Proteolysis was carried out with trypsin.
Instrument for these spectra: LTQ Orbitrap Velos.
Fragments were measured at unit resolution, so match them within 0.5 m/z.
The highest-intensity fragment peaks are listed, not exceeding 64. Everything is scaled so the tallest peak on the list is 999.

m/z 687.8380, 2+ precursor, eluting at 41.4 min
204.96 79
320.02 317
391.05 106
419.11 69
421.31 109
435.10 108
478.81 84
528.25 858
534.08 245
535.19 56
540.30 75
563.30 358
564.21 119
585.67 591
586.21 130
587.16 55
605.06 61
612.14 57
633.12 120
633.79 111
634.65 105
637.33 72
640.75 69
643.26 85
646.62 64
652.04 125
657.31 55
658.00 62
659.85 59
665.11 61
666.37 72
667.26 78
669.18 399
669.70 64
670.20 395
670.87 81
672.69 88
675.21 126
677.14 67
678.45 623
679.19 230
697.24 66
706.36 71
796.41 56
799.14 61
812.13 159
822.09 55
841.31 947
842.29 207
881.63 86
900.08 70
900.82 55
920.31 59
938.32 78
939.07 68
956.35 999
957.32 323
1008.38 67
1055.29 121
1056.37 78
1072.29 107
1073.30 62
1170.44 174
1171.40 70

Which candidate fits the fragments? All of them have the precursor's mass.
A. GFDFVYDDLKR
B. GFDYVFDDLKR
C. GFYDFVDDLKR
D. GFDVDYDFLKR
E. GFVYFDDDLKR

Candidate D, GFDVDYDFLKR. b and y ions matched in the spectrum: 8 for A, 8 for B, 5 for C, 17 for D and 5 for E.

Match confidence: 99%
Assignments:
- 204.96: b2
- 320.02: b3
- 391.05: a4
- 419.11: b4
- 421.31: y6++
- 478.81: y7++
- 528.25: y8++
- 534.08: b5
- 535.19: b5 iso1
- 563.30: y4
- 564.21: y4 iso1
- 585.67: y9++
- 697.24: b6
- 812.13: b7
- 841.31: y6
- 842.29: y6 iso1
- 938.32: y7-H2O
- 956.35: y7
- 957.32: y7 iso1
- 1055.29: y8 or b9-NH3
- 1072.29: b9
- 1073.30: b9 iso1
- 1170.44: y9
- 1171.40: y9 iso1